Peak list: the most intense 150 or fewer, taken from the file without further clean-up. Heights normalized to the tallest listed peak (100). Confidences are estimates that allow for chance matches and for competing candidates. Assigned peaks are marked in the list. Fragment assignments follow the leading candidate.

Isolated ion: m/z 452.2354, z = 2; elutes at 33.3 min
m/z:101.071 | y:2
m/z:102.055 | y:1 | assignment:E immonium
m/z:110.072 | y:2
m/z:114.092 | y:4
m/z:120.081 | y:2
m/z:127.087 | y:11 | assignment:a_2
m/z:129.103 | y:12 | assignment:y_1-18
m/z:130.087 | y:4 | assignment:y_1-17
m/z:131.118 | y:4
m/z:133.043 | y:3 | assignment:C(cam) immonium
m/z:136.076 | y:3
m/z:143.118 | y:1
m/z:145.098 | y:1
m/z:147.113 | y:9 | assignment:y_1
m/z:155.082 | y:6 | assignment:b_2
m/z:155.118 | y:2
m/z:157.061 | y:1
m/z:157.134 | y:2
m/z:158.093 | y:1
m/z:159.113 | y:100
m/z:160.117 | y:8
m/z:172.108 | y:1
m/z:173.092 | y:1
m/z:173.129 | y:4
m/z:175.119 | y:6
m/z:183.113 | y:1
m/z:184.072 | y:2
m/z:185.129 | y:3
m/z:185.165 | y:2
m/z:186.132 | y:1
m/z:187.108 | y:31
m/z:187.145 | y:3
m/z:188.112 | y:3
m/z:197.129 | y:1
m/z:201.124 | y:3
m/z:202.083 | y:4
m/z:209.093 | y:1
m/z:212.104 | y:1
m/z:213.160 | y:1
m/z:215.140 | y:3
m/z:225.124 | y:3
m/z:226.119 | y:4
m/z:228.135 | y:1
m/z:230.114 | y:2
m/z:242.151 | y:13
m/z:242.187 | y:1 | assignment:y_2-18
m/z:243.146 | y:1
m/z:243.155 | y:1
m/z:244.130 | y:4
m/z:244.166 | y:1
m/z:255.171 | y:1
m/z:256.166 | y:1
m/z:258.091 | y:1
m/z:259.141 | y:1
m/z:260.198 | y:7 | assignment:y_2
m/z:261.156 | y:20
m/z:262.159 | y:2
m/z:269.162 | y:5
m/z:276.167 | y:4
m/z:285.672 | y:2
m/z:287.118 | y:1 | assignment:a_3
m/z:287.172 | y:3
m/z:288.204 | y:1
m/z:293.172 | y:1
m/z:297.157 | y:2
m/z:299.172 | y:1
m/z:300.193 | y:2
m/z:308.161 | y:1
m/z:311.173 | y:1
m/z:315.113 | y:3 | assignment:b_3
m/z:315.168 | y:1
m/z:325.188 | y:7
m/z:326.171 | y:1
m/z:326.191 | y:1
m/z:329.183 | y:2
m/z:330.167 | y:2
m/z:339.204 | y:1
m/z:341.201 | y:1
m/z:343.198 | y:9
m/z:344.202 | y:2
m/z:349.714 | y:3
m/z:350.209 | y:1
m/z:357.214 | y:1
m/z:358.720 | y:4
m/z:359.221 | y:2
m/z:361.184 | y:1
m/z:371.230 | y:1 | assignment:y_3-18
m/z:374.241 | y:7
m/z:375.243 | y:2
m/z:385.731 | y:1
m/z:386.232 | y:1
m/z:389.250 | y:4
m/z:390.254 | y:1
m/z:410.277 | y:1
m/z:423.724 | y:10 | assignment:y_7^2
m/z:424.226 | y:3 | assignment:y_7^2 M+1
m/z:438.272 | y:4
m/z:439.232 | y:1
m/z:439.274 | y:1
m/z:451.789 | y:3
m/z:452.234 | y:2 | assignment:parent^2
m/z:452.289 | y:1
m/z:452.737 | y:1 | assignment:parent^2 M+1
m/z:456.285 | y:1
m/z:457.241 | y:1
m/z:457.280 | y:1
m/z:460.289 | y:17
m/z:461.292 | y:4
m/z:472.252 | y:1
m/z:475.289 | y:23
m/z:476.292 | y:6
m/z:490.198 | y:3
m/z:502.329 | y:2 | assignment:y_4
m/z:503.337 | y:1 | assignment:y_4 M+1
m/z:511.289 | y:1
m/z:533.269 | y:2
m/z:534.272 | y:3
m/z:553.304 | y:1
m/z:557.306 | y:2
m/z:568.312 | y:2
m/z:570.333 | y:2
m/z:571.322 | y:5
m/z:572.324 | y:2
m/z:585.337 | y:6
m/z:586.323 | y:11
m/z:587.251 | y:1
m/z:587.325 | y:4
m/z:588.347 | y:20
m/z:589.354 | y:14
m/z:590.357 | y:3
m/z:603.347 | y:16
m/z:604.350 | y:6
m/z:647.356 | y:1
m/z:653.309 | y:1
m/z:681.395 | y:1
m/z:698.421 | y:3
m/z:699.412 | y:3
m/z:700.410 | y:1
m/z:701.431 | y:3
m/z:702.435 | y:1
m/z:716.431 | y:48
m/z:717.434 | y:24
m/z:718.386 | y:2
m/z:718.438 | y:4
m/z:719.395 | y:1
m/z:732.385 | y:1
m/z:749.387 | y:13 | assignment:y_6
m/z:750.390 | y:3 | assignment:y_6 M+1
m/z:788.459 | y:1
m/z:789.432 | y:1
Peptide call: GPC(+57.02)SLEIK [90%]
Modified residues: carbamidomethylation on C3
Error: +3.4 ppm
Matched intensity: 14%
Bonds covered: 6 of 7
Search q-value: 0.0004
Neutral mass: 902.456 Da
Order not fixed by the main ion series: L5-E6
Likely interfering peptide: GGSLQALTR [z=2] - y_1 (175.119), b_3 (202.083), y_2 (276.167), b_4 (315.168), y_3 (389.250), y_4 (460.289), y_5 (588.347), y_6 (701.431), y_7 (788.459)

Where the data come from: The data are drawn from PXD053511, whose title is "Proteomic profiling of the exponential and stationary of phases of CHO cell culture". The sample comes from Cricetulus griseus. Sample conditions: strain: CHO-K1GS (non-antibody producing); material: cell pellet; medium: CD FortiCHO with 4 mM L-glutamine; treatment: cycloheximide before harvest; dose: 100 µg/ml for 5 min; time: 96 h (exponential phase). Enzyme: trypsin. Recorded with HCD fragmentation (instrument: Orbitrap Eclipse).